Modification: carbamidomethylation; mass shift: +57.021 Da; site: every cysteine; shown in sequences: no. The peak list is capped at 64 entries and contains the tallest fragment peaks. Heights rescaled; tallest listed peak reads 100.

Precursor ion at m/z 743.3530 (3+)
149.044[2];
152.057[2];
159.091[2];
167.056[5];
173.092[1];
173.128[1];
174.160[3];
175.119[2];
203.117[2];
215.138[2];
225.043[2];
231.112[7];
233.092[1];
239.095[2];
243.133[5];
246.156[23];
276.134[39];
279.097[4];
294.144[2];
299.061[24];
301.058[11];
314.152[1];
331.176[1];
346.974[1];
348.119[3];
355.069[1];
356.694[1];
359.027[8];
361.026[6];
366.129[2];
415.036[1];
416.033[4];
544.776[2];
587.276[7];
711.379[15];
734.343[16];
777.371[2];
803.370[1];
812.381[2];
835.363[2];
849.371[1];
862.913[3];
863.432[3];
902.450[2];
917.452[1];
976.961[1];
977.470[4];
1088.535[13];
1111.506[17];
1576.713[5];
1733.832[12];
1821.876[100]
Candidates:
- GAFMPTAGRLN(deam)YVDFPEDAR | probable
Calculated monoisotopic mass: 2227.0368 Da | Error: +0.2 ppm | Protein match: Methylcrotonoyl-CoA carboxylase subunit alpha, mitochondrial (mccc-1, O45430) | Protein positions: 364-383 | Protein's organism: Caenorhabditis elegans | Neutral mass: 2227.037 Da | Residues whose order the peaks leave open: G1-F3, T6-N11, Y12-V13, P16-D18
Peak identities: y1 (175.119); y2 (246.156); y5 (587.276); y5++ (294.144); y6 (734.343); y7 (849.371); y9 (1111.506); y15++ (862.913); y16 (1821.876); y17++ (976.961); b3 (276.134); int TA (173.092); int N(deam)Y (279.097)

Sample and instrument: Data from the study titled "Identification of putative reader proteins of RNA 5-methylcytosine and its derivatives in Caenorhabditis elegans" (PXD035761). Sampled organism(s): Caenorhabditis elegans. The sample: material: whole worm lysate, RNA bait pulldown; time: gravid adult; medium: NGM plates with E. coli HB101. Proteolysis: trypsin. Run on Q Exactive. The software merged each recognised isotope cluster into one peak at charge 1.